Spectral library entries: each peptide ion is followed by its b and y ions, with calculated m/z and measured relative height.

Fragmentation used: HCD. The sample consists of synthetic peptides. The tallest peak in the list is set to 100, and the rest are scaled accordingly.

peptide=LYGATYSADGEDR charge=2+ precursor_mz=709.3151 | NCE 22
175.12 8 y_1
277.15 51 b_2
290.15 7 y_2
334.18 37 b_3
375.16 5 y_7++
405.21 34 b_4
476.21 15 y_4
506.26 24 b_5
571.24 12 y_11++
591.24 23 y_5
652.77 40 y_12++
662.27 23 y_6
669.32 18 b_6
749.31 68 y_7
756.36 16 b_7
912.37 67 y_8
942.42 8 b_9
1013.42 69 y_9
1084.45 12 y_10
1141.48 100 y_11

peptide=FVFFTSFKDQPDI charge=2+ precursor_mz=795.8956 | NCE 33
132.10 2 y_1
247.14 100 b_2
344.18 49 y_3
394.21 30 b_3
472.24 5 y_4
541.28 4 b_4
715.36 18 y_6
862.43 14 y_7
949.46 21 y_8
1050.51 34 y_9
1119.55 6 b_9
1197.58 16 y_10
1247.61 8 b_10
1344.65 11 y_11
1344.66 11 b_11

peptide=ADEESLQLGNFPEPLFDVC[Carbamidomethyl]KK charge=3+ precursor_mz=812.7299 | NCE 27
147.11 22 y_1
187.07 48 b_2
316.11 27 b_3
435.24 14 y_3
445.16 32 b_4
503.77 66 y_8++
534.31 23 y_4
616.82 48 y_10++
645.27 16 b_6
690.36 54 y_11++
775.89 100 y_13++
796.40 32 y_6
832.43 63 y_14++
896.46 53 y_15++
996.52 47 y_17++
1006.54 69 y_8
1061.04 32 y_18++
1204.55 20 b_11
1232.63 67 y_10

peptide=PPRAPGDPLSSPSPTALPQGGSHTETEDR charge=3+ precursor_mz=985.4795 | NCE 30
175.12 10 y_1
290.15 7 y_2
346.18 2 b_7++
351.21 4 b_3
419.19 2 y_3
422.25 3 b_4
444.20 2 y_7++
451.25 3 b_9++
494.76 2 b_10++
516.22 2 y_9++
520.24 6 y_4
538.28 4 b_11++
544.73 5 y_10++
586.81 3 b_12++
608.76 2 y_11++
630.32 10 b_13++
649.28 3 y_5
657.29 79 y_12++
691.35 75 b_7
713.83 10 y_13++
729.37 11 b_15++
750.33 8 y_6
764.89 33 b_16++
821.43 37 b_17++
848.40 14 y_16++
887.39 4 y_7
901.49 5 b_9
940.44 12 y_18++
974.42 4 y_8
983.96 3 y_19++
988.52 5 b_10
1031.44 6 y_9
1075.55 9 b_11
1088.46 15 y_10
1103.06 3 b_23++
1132.54 18 y_22++
1216.52 5 y_11
1218.10 2 b_25++
1218.57 3 y_24++
1259.64 7 b_13
1313.57 100 y_12
1390.66 3 b_28++
1426.66 8 y_13
1497.69 4 y_14
1528.78 3 b_16
1641.86 13 b_17
1695.79 5 y_16
1879.88 2 y_18

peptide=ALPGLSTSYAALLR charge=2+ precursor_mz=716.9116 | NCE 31
175.12 5 y_1
185.13 4 b_2
282.18 1 b_3
288.20 2 y_2
339.20 4 b_4
401.29 3 y_3
452.29 1 b_5
472.32 4 y_4
539.32 1 b_6
543.36 8 y_5
547.81 1 y_10++
624.85 100 y_12++
681.39 1 y_13++
706.42 11 y_6
793.46 25 y_7
894.50 28 y_8
961.50 1 b_10
981.54 44 y_9
1094.62 11 y_10
1151.64 19 y_11
1248.69 18 y_12

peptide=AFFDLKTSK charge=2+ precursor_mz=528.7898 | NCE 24
147.11 5 y_1
219.11 50 b_2
234.14 4 y_2
288.69 1 y_5++
335.19 10 y_3
346.20 1 y_6++
366.18 6 b_3
419.74 70 y_7++
463.29 9 y_4
481.21 8 b_4
493.27 42 y_8++
576.37 19 y_5
594.29 5 b_5
691.40 37 y_6
722.39 1 b_6
823.43 3 b_7
838.47 100 y_7
910.47 3 b_8
985.54 2 y_8

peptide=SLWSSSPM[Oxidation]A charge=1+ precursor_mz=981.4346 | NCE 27
201.12 1 b_2
237.09 5 y_2
334.14 100 y_3
387.20 5 b_3
421.18 13 y_4
474.23 6 b_4
508.21 2 y_5
595.24 4 y_6
648.30 2 b_6
781.32 5 y_7

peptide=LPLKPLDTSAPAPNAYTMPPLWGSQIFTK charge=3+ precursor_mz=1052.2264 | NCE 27
147.11 2 y_1
211.14 5 b_2
248.16 4 y_2
324.23 3 b_3
395.23 6 y_3
452.32 6 b_4
508.31 2 y_4
518.81 1 b_10++
540.30 1 y_9++
549.38 1 b_5
588.82 4 y_10++
602.85 2 b_12++
636.37 1 y_5
637.35 100 y_11++
651.38 1 b_13++
662.46 1 b_6
702.87 4 y_12++
708.40 4 b_14++
723.40 2 y_6
743.92 13 b_15++
753.39 2 y_13++
777.49 2 b_7
780.43 9 y_7
825.45 4 b_16++
834.93 1 y_14++
875.97 9 b_17++
878.53 1 b_8
941.49 4 b_18++
965.57 2 b_9
966.50 6 y_8
975.99 4 y_17++
990.02 1 b_19++
1036.60 14 b_10
1060.04 3 y_19++
1079.59 2 y_9
1095.56 1 y_20++
1133.66 1 b_11
1176.64 10 y_10
1204.69 18 b_12
1273.69 75 y_11
1404.73 9 y_12
1415.79 1 b_14
1486.83 1 b_15
1505.78 8 y_13
1649.89 1 b_16
1668.85 3 y_14
1739.88 1 y_15
1750.94 1 b_17
1881.98 4 b_18

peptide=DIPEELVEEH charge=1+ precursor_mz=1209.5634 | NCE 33
156.08 100 y_1
229.12 10 b_2
285.12 27 y_2
414.16 62 y_3
455.21 7 b_4
513.23 42 y_4
584.26 32 b_5
626.31 13 y_5
697.34 41 b_6
755.36 7 y_6
981.45 16 y_8

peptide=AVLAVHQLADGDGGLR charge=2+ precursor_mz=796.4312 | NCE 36
171.11 32 b_2
175.12 17 y_1
284.20 69 b_3
355.23 56 b_4
402.25 100 y_4
454.30 4 b_5
569.78 30 y_11++
574.29 74 y_6
591.36 15 b_6
689.32 11 y_7
719.42 6 b_7
760.36 38 y_8
873.44 64 y_9
1001.50 53 y_10
1138.56 64 y_11
1237.63 19 y_12
1308.67 12 y_13

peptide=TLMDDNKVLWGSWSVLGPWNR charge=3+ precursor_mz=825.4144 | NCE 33
175.12 8 y_1
215.14 27 b_2
286.65 3 y_4++
572.29 31 y_4
576.23 5 b_5
629.32 100 y_5
742.40 58 y_6
841.47 19 y_7
917.44 13 b_8
928.50 41 y_8
1030.52 17 b_9
1114.58 9 y_9
1130.55 5 y_19++
1201.61 6 y_10
1216.60 8 b_10
1258.63 14 y_11
1360.66 7 b_12
1444.71 8 y_12

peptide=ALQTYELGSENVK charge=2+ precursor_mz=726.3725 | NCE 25
147.11 19 y_1
185.13 34 b_2
313.19 46 b_3
360.22 8 y_3
414.23 28 b_4
438.23 5 y_8++
489.27 8 y_4
576.30 24 y_5
577.30 23 b_5
633.32 100 y_6
634.31 65 y_11++
706.34 15 b_6
746.40 57 y_7
819.42 13 b_7
875.45 71 y_8
876.45 39 b_8
1038.51 51 y_9
1139.56 58 y_10
1267.62 13 y_11